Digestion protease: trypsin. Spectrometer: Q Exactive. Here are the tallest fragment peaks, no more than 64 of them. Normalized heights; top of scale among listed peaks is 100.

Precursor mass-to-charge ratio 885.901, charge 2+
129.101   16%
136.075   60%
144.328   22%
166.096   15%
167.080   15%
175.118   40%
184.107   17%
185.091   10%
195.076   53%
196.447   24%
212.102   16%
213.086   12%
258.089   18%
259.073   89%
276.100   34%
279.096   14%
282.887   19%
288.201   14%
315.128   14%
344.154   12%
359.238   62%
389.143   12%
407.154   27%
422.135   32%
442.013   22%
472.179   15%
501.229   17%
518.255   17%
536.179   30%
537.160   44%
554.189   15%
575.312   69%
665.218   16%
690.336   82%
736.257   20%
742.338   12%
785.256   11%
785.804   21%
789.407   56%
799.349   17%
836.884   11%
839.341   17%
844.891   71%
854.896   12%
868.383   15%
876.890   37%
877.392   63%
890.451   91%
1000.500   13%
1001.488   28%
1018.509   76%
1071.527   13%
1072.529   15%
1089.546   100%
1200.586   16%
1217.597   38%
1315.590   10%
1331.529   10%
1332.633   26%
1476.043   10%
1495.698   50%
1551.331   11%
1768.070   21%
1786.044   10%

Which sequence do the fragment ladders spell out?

Precursor m/z 885.901, charge 2+, neutral mass 1769.787 Da.

Series: y; read from: C-terminus; start: water plus a proton (19.018):
y1 175.118: +156.100 = R
y2 288.201: +113.083 = L/I
y3 359.238: +71.037 = A
y5 575.312: +216.074 = a gap, perhaps D + T, or E + S
y6 690.336: +115.024 = D
y7 789.407: +99.071 = V
y8 890.451: +101.044 = T
y9 1018.509: +128.058 = Q
y10 1089.546: +71.037 = A
y11 1217.597: +128.051 = Q
y12 1332.633: +115.036 = D
y13 1495.698: +163.065 = Y
Mass difference, last y ion to MH+: 275.10 = a gap, perhaps M(+15.99) + Q

b ladder (N-terminus first), start = proton (1.007):
b2 276.100: +275.093 = a gap, perhaps M(+15.99) + Q
b4 554.189: +278.089 = a gap, perhaps D + Y, or F + M, or M + M(+15.99)

Combined: <275.093>YDQAQTVD<216.074>ALR. These steps give only the mass of each gap. Any L could be I.

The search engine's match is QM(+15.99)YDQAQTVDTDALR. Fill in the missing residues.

QM(+15.99) accounts for the 275.093 gap (calc. 275.094).
TD accounts for the 216.074 gap (calc. 216.075).
Peptide mass: 1769.789 Da (calculated).

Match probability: 99%
Annotation: 1089.546 is y10 | 890.451 is y8 | 259.073 is b2-NH3 | 690.336 is y6 | 1018.509 is y9 | 575.312 is y5 | 877.392 is precursor-H2O++ M+1 | 359.238 is y3 | 136.075 is imm Y | 789.407 is y7 | 1495.698 is y13 | 537.160 is b4-NH3 | 175.118 is y1 | 1217.597 is y11 | 876.890 is precursor-H2O++ | 276.100 is b2 | 422.135 is b3-NH3 | 536.179 is b4-H2O | 1001.488 is y9-NH3 | 407.154 is YDQ internal | 1332.633 is y12 | 736.257 is b6-NH3 | 258.089 is b2-H2O | 1200.586 is y11-NH3 | 212.102 is b2-CH4SO | 665.218 is b5-NH3 | 554.189 is b4 | 1072.529 is y10-NH3 | 279.096 is YD internal | 315.128 is DQA internal | 288.201 is y2 | 1000.500 is y9-H2O | 1071.527 is y10-H2O